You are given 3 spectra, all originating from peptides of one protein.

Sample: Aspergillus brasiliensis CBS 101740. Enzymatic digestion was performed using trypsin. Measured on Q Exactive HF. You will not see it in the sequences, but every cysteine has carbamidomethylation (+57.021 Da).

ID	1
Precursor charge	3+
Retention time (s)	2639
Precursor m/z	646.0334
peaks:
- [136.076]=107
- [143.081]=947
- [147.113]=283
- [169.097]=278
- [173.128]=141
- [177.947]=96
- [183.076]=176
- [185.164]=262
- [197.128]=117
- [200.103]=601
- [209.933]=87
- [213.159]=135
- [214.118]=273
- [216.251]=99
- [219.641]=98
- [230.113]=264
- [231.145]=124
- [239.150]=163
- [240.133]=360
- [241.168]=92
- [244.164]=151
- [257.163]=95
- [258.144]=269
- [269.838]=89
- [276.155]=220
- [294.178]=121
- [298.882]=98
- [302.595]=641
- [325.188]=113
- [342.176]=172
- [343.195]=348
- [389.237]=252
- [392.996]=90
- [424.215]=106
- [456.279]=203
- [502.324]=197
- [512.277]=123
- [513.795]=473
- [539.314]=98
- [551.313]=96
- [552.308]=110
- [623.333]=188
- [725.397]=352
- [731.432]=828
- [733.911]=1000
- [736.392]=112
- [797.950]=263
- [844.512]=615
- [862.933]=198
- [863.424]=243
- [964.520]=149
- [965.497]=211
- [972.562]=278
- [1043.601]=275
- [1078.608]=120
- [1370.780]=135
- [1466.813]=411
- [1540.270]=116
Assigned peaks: [(147.113, "y1"), (276.155, "y2"), (389.237, "y3"), (502.324, "y4"), (731.432, "y6"), (844.512, "y7"), (972.562, "y8"), (1043.601, "y9"), (1466.813, "y13"), (733.911, "y13(2+)"), (797.950, "y14(2+)"), (143.081, "b2"), (214.118, "b3"), (342.176, "b4"), (964.520, "b10"), (258.144, "y2-H2O"), (513.795, "y9-NH3(2+)"), (725.397, "y13-NH3(2+)"), (200.103, "AQ internal"), (230.113, "TQ internal"), (325.188, "QIT-H2O internal"), (343.195, "QIT internal"), (424.215, "PPTQ internal"), (456.279, "ITQL internal")]
Sequences that fit:
1. AAAQKPPTQAQITQLIEK, probability 99%

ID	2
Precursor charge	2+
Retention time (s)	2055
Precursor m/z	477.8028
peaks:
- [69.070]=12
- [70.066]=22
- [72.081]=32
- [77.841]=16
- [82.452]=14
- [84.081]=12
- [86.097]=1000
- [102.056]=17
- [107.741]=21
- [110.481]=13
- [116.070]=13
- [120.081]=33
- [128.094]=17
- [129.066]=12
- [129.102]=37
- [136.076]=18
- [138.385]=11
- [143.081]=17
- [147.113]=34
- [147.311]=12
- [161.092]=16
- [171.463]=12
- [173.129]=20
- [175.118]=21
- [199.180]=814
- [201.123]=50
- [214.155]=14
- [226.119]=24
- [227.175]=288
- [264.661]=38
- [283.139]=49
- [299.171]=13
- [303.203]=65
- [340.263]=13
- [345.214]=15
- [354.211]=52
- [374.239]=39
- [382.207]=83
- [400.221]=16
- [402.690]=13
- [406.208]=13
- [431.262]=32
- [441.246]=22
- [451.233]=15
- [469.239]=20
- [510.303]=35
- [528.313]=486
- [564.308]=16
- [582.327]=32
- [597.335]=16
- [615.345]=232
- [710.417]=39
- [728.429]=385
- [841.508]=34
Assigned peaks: [(147.113, "y1"), (303.203, "y3"), (374.239, "y4"), (431.262, "y5"), (528.313, "y6"), (264.661, "y6(2+)"), (615.345, "y7"), (728.429, "y8"), (841.508, "y9"), (227.175, "b2"), (129.102, "y1-H2O"), (597.335, "y7-H2O"), (299.171, "y7-H2O(2+)"), (710.417, "y8-H2O"), (199.180, "a2"), (129.066, "GA internal"), (173.129, "LS-CO internal"), (201.123, "LS internal"), (226.119, "PGA internal"), (283.139, "PGAG internal"), (382.207, "PGAGV internal"), (70.066, "immonium P"), (72.081, "immonium V"), (84.081, "immonium K-NH3"), (86.097, "immonium L/I")]
Sequences that fit:
1. IILSPGAGVK, probability 99%

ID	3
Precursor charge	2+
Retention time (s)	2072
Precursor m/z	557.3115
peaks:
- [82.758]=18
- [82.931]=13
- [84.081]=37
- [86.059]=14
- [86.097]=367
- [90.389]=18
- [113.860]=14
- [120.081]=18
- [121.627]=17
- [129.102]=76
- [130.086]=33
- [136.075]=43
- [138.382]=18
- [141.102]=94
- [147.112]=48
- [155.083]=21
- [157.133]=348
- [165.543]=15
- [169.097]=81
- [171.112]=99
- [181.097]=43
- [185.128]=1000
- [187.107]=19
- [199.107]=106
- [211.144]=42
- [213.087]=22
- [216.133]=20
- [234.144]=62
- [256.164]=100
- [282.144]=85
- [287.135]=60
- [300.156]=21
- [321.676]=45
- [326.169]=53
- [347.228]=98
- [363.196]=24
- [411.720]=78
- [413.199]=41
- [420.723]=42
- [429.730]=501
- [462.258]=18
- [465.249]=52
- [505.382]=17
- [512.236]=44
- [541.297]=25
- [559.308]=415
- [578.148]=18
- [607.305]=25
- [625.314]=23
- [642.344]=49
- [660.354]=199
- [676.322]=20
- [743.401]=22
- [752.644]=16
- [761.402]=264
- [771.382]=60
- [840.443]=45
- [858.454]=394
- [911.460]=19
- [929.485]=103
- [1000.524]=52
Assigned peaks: [(147.112, "y1"), (234.144, "y2"), (347.228, "y3"), (462.258, "y4"), (559.308, "y5"), (660.354, "y6"), (761.402, "y7"), (858.454, "y8"), (429.730, "y8(2+)"), (929.485, "y9"), (465.249, "y9(2+)"), (1000.524, "y10"), (185.128, "b2"), (256.164, "b3"), (129.102, "y1-H2O"), (130.086, "y1-NH3"), (216.133, "y2-H2O"), (541.297, "y5-H2O"), (642.344, "y6-H2O"), (321.676, "y6-H2O(2+)"), (840.443, "y8-H2O"), (420.723, "y8-H2O(2+)"), (157.133, "a2"), (141.102, "AP-CO internal"), (169.097, "AP internal"), (171.112, "PT-CO internal"), (181.097, "PT-H2O internal"), (199.107, "PT internal"), (213.087, "PD internal"), (282.144, "PTT-H2O internal"), (300.156, "PTT internal"), (326.169, "PDL internal"), (413.199, "PDLS internal"), (512.236, "PTTPD internal"), (625.314, "PTTPDL internal"), (84.081, "immonium K-NH3"), (86.097, "immonium L/I")]
Sequences that fit:
1. LAAPTTPDLSK, probability 99%

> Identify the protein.
Peptidase M24 domain-containing protein (ASPBRDRAFT_210969, A0A1L9U6A5).

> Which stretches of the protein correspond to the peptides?
AAAQKPPTQAQITQLIEK (179-196), IILSPGAGVK (225-234), LAAPTTPDLSK (353-363).

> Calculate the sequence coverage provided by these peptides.
The coverage comes to 39 of 406 residues, or 10%.